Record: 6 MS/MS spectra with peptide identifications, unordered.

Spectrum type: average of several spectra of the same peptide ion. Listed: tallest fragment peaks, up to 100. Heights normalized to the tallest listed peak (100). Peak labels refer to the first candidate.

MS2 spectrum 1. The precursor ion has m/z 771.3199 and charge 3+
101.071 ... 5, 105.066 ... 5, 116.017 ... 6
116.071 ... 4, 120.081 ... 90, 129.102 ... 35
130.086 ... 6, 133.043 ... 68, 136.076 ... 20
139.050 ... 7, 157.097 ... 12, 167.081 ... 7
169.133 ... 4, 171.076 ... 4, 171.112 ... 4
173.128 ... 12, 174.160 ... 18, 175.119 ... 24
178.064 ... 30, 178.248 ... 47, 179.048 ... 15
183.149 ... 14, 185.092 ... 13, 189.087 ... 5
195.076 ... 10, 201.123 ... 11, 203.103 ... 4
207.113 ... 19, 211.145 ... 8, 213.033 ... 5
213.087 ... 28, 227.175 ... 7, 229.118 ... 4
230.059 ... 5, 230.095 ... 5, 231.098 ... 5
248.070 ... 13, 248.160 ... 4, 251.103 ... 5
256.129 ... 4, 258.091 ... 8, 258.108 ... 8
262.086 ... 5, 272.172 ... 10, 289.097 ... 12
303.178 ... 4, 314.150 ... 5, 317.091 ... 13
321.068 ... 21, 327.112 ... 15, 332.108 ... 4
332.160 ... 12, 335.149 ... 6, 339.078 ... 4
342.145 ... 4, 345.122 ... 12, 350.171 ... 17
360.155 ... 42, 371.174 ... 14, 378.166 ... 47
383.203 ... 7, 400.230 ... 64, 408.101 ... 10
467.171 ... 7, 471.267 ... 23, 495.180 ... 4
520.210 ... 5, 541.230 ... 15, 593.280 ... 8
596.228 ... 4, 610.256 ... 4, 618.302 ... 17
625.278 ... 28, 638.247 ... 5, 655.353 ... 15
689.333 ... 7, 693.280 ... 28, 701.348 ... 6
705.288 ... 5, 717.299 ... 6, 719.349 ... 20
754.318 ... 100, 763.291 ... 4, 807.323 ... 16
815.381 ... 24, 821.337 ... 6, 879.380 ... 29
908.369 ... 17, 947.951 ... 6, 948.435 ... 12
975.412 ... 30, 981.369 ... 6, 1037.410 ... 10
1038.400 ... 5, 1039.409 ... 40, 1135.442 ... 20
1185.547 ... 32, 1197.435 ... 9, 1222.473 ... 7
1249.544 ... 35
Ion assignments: 116.071 is a1, 120.081 is immonium F, 133.043 is immonium C(cam), 136.076 is immonium Y, 175.119 is y1, 203.103 is a2, 213.087 is b2-H2O, 231.098 is b2, 303.178 is y3, 327.112 is internal SC[Carbamidomethyl]P-H2O, 345.122 is internal SC[Carbamidomethyl]P, 350.171 is a3, 360.155 is b3-H2O, 371.174 is internal C[Carbamidomethyl]PL, 378.166 is b3, 383.203 is y4-NH3, 400.230 is y4, 471.267 is y5, 520.210 is y9++, 541.230 is b4, 593.280 is y11-CH4SO++, 610.256 is b5-H2O, 618.302 is y6, 625.278 is y11++, 655.353 is y7-CH4SO, 705.288 is y12++, 719.349 is y7, 815.381 is y8-CH4SO, 879.380 is y8, 975.412 is y9-CH4SO, 1039.409 is y9, 1185.547 is y11-CH4SO, 1249.544 is y11
Candidate peptides:
1. [Acetyl]-TSFYSTSSC[Carbamidomethyl]PLC[Carbamidomethyl]C[Carbamidomethyl]TM[Oxidation]APGAR - 99%

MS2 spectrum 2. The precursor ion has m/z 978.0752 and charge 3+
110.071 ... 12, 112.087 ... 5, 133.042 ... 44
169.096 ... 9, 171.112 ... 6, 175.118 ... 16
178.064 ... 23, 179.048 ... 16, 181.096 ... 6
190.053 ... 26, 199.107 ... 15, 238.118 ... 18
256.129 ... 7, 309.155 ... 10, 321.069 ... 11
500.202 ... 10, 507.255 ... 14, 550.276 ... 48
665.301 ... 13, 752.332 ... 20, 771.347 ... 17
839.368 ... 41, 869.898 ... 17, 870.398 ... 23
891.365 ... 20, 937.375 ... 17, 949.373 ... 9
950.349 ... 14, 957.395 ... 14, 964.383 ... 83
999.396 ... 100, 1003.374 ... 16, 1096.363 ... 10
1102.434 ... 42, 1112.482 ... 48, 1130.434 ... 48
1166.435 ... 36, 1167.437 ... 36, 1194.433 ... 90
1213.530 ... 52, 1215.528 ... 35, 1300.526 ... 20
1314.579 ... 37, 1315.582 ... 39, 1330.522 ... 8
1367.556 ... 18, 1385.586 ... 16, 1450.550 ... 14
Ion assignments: 112.087 is immonium R-NH3, 133.042 is immonium C(cam), 175.118 is y1, 238.118 is internal PTG-H2O, 256.129 is internal PTG, 500.202 is y8++, 550.276 is y4, 665.301 is y5, 752.332 is y6, 839.368 is y7, 999.396 is y8, 1096.363 is b9, 1112.482 is y9, 1213.530 is y10, 1314.579 is y11, 1315.582 is y11 isotope, 1450.550 is b13
Candidate peptides:
1. [Acetyl]-DC[Carbamidomethyl]C[Carbamidomethyl]ASRGC[Carbamidomethyl]SVPTGPATTIC[Carbamidomethyl]SSDKSC[Carbamidomethyl]R - 90%

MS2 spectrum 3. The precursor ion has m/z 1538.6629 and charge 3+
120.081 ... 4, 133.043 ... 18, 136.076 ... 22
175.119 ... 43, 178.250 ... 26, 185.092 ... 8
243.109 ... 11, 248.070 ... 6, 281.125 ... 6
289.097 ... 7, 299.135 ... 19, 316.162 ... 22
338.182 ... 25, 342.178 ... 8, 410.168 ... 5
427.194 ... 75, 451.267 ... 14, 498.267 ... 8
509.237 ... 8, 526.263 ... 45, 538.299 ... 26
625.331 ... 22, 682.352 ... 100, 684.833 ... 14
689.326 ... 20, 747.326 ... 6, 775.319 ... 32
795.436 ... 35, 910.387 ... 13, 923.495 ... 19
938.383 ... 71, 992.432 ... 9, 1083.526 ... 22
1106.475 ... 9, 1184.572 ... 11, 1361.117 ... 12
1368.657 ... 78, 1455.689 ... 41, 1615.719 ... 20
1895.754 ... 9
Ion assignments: 120.081 is immonium F, 133.043 is immonium C(cam), 136.076 is immonium Y, 175.119 is y1, 185.092 is internal PS, 243.109 is internal NQ, 248.070 is b2, 281.125 is internal PSN-H2O, 289.097 is internal C[Carbamidomethyl]Q, 299.135 is internal PSN, 338.182 is y2, 342.178 is internal NQV, 427.194 is internal PSNQ, 451.267 is y3, 526.263 is internal PSNQV, 538.299 is y4, 625.331 is y5, 682.352 is y6, 684.833 is y12++, 689.326 is internal PSNQVY, 747.326 is a7, 775.319 is b7, 795.436 is y7, 910.387 is a8, 923.495 is y8, 938.383 is b8, 1083.526 is y9, 1106.475 is b10, 1184.572 is y10, 1368.657 is y12, 1455.689 is y13, 1615.719 is y14
Candidate peptides:
1. SC[Carbamidomethyl]GGYLHYPASSC[Carbamidomethyl]GFSYPSNQVYSTDLC[Carbamidomethyl]SPSTC[Carbamidomethyl]QLGSSLYR - 90%

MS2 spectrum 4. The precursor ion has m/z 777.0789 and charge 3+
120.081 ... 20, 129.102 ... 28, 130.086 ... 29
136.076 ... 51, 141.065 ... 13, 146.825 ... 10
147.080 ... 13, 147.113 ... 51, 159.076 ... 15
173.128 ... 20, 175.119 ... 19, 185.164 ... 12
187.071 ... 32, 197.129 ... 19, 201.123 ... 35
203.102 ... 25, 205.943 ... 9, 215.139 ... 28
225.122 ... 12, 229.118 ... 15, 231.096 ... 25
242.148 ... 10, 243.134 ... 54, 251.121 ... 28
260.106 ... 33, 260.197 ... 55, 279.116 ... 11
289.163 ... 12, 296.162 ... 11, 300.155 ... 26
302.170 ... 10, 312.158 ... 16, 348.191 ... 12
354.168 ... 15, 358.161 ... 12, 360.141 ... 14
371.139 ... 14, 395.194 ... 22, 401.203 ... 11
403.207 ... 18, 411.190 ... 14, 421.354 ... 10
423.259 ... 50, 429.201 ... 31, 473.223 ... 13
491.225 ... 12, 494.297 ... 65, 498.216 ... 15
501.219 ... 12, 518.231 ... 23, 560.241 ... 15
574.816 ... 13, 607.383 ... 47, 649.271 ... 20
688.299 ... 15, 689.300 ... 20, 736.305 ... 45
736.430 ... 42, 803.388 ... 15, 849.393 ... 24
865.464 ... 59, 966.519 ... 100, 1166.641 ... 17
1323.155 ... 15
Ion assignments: 120.081 is immonium F, 129.102 is y1-H2O, 130.086 is y1-NH3, 136.076 is immonium Y, 147.113 is y1, 260.197 is y2, 300.155 is internal LAD, 348.191 is internal LYA, 360.141 is internal TEE, 473.223 is internal TEEL, 494.297 is y4, 607.383 is y5, 736.430 is y6, 865.464 is y7, 966.519 is y8
Candidate peptides:
1. GSFGKVM[Oxidation]LADRKGTEELYAIK - 90%

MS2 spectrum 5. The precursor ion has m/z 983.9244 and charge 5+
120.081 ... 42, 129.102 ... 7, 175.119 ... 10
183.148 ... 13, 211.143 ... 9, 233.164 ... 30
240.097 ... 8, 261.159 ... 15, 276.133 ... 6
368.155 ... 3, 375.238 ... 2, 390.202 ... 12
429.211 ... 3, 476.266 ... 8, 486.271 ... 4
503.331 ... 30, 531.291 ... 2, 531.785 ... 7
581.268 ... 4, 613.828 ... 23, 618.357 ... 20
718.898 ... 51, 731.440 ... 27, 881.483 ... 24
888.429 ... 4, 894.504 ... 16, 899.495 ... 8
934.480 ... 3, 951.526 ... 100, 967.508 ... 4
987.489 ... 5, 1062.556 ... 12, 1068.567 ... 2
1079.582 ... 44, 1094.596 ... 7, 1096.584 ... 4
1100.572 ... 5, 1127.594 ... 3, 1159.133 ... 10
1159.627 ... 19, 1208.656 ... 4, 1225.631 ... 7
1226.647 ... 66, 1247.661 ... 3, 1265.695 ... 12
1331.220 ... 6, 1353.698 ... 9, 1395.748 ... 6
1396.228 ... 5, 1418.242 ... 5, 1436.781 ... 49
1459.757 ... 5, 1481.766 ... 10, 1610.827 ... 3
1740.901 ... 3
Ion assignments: 120.081 is immonium F, 175.119 is y1, 183.148 is internal PI-CO, 211.143 is internal PI, 233.164 is a2, 261.159 is b2, 276.133 is internal FQ, 390.202 is b3, 429.211 is internal WEL, 476.266 is y8++, 486.271 is internal PIFQ, 503.331 is y4, 531.291 is y9-H2O++, 531.785 is y9-NH3++, 613.828 is y10++, 618.357 is y5, 718.898 is y12++, 731.440 is y6, 888.429 is b7, 894.504 is y7, 951.526 is y8, 987.489 is b8, 1062.556 is y9-NH3, 1079.582 is y9, 1100.572 is b9, 1159.133 is y20++, 1159.627 is y20++ isotope, 1226.647 is y10, 1265.695 is y22++, 1331.220 is y23++, 1436.781 is y12, 1610.827 is b27-NH3++
Candidate peptides:
1. FLEQQNQVLQTKWELLQQMNVGTRPINLEPIFQGYIDSLKR - 90%

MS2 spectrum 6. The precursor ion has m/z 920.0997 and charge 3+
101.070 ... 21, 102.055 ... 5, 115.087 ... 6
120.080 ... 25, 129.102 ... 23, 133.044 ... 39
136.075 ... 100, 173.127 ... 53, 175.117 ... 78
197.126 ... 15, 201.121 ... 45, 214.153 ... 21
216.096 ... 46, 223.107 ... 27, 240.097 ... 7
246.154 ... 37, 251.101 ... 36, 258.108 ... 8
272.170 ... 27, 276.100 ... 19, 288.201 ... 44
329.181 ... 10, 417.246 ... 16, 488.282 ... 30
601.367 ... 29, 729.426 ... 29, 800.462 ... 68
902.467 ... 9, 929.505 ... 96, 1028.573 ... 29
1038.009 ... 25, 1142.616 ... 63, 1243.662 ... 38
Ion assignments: 101.070 is immonium Q, 102.055 is immonium E, 133.044 is immonium C(cam), 136.075 is immonium Y, 175.117 is y1, 216.096 is internal SQ, 276.100 is internal QM[Oxidation], 288.201 is y2, 329.181 is internal SQL, 417.246 is y3, 488.282 is y4, 601.367 is y5, 729.426 is y6, 800.462 is y7, 929.505 is y8, 1028.573 is y9, 1142.616 is y10, 1243.662 is y11
Candidate peptides:
1. [Acetyl]-YSSQLAQM[Oxidation]QC[Carbamidomethyl]M[Oxidation]ITNVEAQLAEIR - 99%

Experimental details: Material from Homo sapiens was analysed. Fragmentation used: HCD.